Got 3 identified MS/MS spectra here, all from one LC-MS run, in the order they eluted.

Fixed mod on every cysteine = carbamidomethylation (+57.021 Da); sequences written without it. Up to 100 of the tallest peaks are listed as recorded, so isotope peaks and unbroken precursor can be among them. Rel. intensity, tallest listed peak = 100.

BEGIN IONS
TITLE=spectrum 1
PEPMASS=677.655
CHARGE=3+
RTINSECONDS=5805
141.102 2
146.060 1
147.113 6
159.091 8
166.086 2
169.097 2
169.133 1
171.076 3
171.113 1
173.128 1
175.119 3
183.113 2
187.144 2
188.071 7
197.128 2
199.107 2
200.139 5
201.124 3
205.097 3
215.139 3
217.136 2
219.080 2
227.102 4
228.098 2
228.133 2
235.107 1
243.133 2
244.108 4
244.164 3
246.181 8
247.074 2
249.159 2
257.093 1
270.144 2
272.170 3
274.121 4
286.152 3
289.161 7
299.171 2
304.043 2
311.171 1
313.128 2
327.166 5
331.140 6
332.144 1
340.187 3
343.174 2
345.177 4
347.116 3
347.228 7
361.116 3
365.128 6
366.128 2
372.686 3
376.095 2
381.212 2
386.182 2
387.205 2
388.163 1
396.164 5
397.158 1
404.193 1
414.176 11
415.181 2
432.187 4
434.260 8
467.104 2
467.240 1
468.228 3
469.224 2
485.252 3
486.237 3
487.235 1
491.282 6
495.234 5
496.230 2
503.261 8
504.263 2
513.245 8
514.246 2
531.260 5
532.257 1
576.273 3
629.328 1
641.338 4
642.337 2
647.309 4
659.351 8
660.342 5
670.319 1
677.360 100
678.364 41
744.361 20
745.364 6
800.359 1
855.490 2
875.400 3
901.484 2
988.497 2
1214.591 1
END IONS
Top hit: DMNLTLEPEIMPAATDNR 0.99
Peak identities:
175.119	y1
219.080	a2
247.074	b2
289.161	y2
340.187	int. LEP
361.116	b3
372.686	y7²⁺
386.182	y3-H2O
404.193	y3
486.237	y9-NH3²⁺
576.273	y5
647.309	y6
670.319	b6-H2O
744.361	y7
745.364	y7 13C
800.359	b7-NH3
875.400	y8
988.497	y9
1214.591	y11

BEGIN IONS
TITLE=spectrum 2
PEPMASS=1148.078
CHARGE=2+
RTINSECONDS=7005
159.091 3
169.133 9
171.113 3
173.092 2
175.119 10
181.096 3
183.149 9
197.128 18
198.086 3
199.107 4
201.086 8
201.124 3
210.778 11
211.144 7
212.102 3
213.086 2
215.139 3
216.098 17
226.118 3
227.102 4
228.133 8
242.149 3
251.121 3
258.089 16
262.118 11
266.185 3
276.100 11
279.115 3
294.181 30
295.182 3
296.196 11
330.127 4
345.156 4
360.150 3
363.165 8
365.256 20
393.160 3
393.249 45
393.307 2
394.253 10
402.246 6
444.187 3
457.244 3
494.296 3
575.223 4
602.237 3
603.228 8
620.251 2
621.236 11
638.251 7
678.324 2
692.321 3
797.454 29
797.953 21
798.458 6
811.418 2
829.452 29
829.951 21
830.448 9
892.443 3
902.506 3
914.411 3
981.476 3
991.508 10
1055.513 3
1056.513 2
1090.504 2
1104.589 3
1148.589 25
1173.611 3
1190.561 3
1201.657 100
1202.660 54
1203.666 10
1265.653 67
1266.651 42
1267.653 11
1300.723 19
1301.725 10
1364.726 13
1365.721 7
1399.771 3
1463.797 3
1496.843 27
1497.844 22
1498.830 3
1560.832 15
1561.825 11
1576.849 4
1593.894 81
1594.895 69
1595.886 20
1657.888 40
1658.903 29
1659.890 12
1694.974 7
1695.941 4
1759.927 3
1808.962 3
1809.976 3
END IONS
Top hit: GSMFNTPPVVPIYTLM(+15.99)ENLR 0.99
Peak identities:
175.119	y1
258.089	b3-H2O
276.100	b3
294.181	int. PPV
295.182	int. PPV 13C
296.196	int. PVV
345.156	int. FNT-H2O
363.165	int. FNT
393.160	int. MFN
393.249	int. PPVV
394.253	int. PPVV 13C
402.246	y3
620.251	b6-H2O
621.236	b6-NH3
638.251	b6
678.324	y5
797.454	y14-CH4SO²⁺
797.953	y14-CH4SO²⁺ 13C
798.458	y14-CH4SO²⁺ 13C2
829.452	y14²⁺
829.951	y14²⁺ 13C
830.448	y14²⁺ 13C2
892.443	y7
914.411	b9-NH3
1055.513	y8
1056.513	y8 13C
1201.657	y10-CH4SO
1202.660	y10-CH4SO 13C
1203.666	y10-CH4SO 13C2
1265.653	y10
1266.651	y10 13C
1267.653	y10 13C2
1300.723	y11-CH4SO
1301.725	y11-CH4SO 13C
1364.726	y11
1365.721	y11 13C
1463.797	y12
1496.843	y13-CH4SO
1497.844	y13-CH4SO 13C
1560.832	y13
1561.825	y13 13C
1593.894	y14-CH4SO
1594.895	y14-CH4SO 13C
1595.886	y14-CH4SO 13C2
1657.888	y14
1658.903	y14 13C

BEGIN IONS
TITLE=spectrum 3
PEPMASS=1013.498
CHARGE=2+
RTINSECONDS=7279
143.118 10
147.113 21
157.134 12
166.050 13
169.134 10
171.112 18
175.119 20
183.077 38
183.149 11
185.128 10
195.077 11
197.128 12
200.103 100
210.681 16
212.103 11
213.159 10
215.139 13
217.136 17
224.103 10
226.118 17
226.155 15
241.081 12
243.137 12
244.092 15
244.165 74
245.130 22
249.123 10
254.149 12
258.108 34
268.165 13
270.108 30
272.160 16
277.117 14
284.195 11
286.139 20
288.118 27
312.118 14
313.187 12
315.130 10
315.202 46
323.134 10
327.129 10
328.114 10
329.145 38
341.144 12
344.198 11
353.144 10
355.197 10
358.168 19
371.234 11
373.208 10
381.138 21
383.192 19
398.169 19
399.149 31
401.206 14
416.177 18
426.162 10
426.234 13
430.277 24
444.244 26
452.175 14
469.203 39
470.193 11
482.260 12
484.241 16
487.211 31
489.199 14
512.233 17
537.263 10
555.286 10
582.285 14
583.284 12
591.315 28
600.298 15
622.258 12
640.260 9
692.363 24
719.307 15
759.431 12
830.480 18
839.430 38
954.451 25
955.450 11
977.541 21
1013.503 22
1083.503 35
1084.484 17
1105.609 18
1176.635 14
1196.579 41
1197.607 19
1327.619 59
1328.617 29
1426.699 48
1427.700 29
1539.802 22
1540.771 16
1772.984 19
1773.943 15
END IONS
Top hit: AQESAIVMLEDFTFEAPK 0.99
Peak identities:
147.113	y1
157.134	int. AI-CO
183.077	b2-NH3
185.128	int. AI
200.103	b2
213.159	int. IV
217.136	int. ML-CO
226.155	y2-H2O
244.165	y2
245.130	int. ML
249.123	int. FT
254.149	int. SAI-H2O
258.108	int. QE
270.108	int. ESA-H2O
272.160	int. SAI
277.117	int. FE
284.195	int. AIV
288.118	int. ESA
312.118	b3-NH3
315.202	y3
329.145	b3
344.198	int. IVM
398.169	b4-H2O
399.149	b4-NH3
401.206	int. ESAI
416.177	b4
426.234	y4-H2O
444.244	y4
469.203	b5-H2O
470.193	b5-NH3
487.211	b5
489.199	int. MLED
582.285	b6-H2O
591.315	y5
600.298	b6
692.363	y6
839.430	y7
954.451	y8
955.450	y8 13C
1083.503	y9
1196.579	y10
1327.619	y11
1328.617	y11 13C
1426.699	y12
1427.700	y12 13C

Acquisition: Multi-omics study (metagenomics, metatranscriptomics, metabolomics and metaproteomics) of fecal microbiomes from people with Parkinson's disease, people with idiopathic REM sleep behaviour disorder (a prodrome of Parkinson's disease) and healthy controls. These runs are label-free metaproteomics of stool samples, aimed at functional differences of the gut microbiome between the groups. Sample details: organism: human gut metagenome; material: feces. The protein sample was treated with trypsin for digestion. The peptides were measured on Q Exactive HF.